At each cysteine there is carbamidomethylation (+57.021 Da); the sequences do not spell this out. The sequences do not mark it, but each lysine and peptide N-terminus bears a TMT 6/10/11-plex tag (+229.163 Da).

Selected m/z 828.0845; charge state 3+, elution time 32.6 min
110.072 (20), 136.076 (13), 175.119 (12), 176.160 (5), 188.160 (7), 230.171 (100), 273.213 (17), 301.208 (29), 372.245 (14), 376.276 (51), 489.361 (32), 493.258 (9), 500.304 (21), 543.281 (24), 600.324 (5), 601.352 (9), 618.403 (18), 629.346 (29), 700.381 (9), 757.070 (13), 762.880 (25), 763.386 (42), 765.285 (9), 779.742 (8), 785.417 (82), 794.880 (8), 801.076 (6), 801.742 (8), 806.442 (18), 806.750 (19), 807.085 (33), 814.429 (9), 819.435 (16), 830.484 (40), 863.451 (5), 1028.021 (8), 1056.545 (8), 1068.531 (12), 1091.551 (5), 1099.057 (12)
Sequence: AAQEANRDLM[+15.9949]QDM[+15.9949]EELK
Reliability: 0.99
Modifications: oxidation on M10 and oxidation on M13 | Monoisotopic mass: 2481.2245 Da | Share of listed intensity explained: 58% | Bond coverage: 11 of 16 | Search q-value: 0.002 | Protein match: CAP-Gly domain-containing linker protein 1 (Clip1, Q922J3) | Protein positions: 1013-1029 | Taxon: Mus musculus | Order not shown by the fragments: R7-D8, L9-D12, M13-E14
Identified fragments: tag ion at 230.171, a1+ at 273.213, b1+ at 301.208, b2+ at 372.245, y1+ at 376.276, y2+ at 489.361, b3+ at 500.304, b8++ at 543.281, a4+ at 601.352, y3+ at 618.403, b4+ at 629.346, b5+ at 700.381, b12++ at 794.880, precursor-CH4SO+++ at 806.750, precursor-CH4SO+++ 13C at 807.085, b6+ at 814.429, y5-CH4SO+ at 830.484, b8-NH3+ at 1068.531

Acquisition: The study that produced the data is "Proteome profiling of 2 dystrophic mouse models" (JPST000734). Derived from Mus musculus. Conditions of this sample: strain: C57BL/6 background; material: tibialis anterior muscle; health: mixed: healthy and Duchenne muscular dystrophy models; multiplexed genotypes: wild type, mdx, mdx52 (3 mice each); fraction: IEF fraction 29. Proteolytic enzyme: trypsin. The peptide ions were fragmented by HCD; the mass spectrometer was Q Exactive.